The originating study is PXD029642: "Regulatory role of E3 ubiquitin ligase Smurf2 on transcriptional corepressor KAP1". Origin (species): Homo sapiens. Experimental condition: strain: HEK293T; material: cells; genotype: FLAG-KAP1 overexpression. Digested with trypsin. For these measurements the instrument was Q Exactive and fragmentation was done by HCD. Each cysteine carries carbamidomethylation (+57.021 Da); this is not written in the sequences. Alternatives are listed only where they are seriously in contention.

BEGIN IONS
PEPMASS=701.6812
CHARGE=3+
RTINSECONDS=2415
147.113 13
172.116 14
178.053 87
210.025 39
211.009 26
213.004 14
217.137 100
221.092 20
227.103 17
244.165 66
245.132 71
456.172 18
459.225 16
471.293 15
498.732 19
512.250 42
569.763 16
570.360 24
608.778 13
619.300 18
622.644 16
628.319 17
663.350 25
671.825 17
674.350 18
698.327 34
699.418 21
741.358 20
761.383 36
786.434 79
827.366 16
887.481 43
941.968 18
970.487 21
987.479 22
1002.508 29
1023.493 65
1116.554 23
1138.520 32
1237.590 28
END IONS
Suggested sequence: YGPEKVSPENDTSEVNLPK, confident
Modified residues: none; Elemental formula: C91H143N23O34; Calculated mass: 2102.0168 Da; Mass error: +2.4 ppm; Bonds covered: 12 of 18; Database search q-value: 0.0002; Precursor neutral mass: 2102.022 Da
Peak assignments: 147.113 (y1); 244.165 (y2); 471.293 (y4); 570.360 (y5); 786.434 (y7); 887.481 (y8); 1002.508 (y9); 1116.554 (y10); 671.825 (y12++); 941.968 (y17++); 628.319 (y17+++); 970.487 (y18++); 221.092 (b2); 674.350 (b6); 761.383 (b7); 987.479 (b9); 608.778 (b11++); 456.172 (int(PEND))